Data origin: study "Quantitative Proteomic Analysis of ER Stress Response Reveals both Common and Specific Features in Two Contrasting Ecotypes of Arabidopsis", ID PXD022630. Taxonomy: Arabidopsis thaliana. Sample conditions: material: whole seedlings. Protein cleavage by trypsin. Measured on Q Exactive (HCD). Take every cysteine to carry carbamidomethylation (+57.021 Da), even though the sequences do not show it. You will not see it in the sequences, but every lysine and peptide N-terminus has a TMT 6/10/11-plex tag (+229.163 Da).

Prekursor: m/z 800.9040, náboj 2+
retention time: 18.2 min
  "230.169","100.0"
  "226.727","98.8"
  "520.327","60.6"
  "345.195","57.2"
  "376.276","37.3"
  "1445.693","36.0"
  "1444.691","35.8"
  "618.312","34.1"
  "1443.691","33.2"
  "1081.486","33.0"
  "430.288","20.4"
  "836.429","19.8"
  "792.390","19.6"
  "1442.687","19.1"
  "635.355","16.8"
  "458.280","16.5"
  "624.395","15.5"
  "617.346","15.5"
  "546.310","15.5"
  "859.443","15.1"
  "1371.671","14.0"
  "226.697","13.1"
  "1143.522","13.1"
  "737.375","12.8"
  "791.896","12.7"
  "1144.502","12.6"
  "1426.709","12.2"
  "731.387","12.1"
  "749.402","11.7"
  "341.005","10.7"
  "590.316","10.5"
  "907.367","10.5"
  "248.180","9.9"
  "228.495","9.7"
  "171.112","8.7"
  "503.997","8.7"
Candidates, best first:
- DICFSNDGSK - 0.99
Modified residues: only the fixed ones | Monoisotopic mass: 1599.7969 Da | Precursor mass error: -2.1 ppm | Explained intensity: 56% | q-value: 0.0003 | Residues whose order the peaks leave open: G8-S9
Fragment assignments: 230.169 whole tag, 345.195 b1+, 376.276 y1+, 430.288 a2+, 458.280 b2+, 520.327 y3+, 590.316 a3+, 617.346 y4-H2O+, 618.312 b3+, 635.355 y4+, 731.387 y5-H2O+, 749.402 y5+, 791.896 prec-H2O++, 792.390 prec-NH3++, 836.429 y6+, 1081.486 b7+, 1143.522 y8+